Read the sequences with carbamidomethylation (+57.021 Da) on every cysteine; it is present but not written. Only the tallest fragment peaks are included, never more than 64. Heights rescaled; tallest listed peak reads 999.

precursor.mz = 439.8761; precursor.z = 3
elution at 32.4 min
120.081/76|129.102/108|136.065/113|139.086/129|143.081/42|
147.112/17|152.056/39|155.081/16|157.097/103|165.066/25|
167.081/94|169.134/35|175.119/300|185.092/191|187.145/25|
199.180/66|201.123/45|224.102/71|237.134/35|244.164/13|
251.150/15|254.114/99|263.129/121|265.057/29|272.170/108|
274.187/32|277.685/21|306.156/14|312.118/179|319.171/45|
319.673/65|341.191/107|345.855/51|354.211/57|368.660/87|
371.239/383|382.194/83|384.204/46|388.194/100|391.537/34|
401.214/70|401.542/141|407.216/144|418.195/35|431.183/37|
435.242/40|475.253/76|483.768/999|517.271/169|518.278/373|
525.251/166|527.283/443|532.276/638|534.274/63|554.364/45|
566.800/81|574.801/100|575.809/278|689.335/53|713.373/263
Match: S[Phospho]PSPRPNMPVR
Posterior probability: 90%
Lower-ranked matches: SPS[Phospho]PRPNMPVR - 10%
The peaks do not settle the modification site.
Modified residues: phosphorylation on S1
Chemical formula: C52H89N18O18PS
Error: +0.3 ppm
From protein: 3'-5' RNA helicase YTHDC2 (YTHDC2, Q9H6S0)
Location: 1279-1289
Precursor neutral mass: 1316.606 Da
Labelled peaks for the first candidate: 157.097: PS-28 internal, 167.081: b(2)-98, 175.119: y(1), 185.092: PS internal, 254.114: b(3)-98, 265.057: b(2), 274.187: y(2), 341.191: SPR internal, 354.211: y(3)-17, 371.239: y(3), 407.216: parent-98^3, 435.242: y(7)^2, 475.253: y(8)-17^2, 483.768: y(8)^2, 518.278: y(9)-18^2, 527.283: y(9)^2, 566.800: y(10)-18^2, 575.809: y(10)^2, 713.373: y(6)

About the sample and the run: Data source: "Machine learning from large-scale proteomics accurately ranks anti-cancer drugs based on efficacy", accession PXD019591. Sample organism: Homo sapiens. Experimental condition: material: cancer cell line. The protease used was trypsin. What were the spectra measured on? Q Exactive Plus.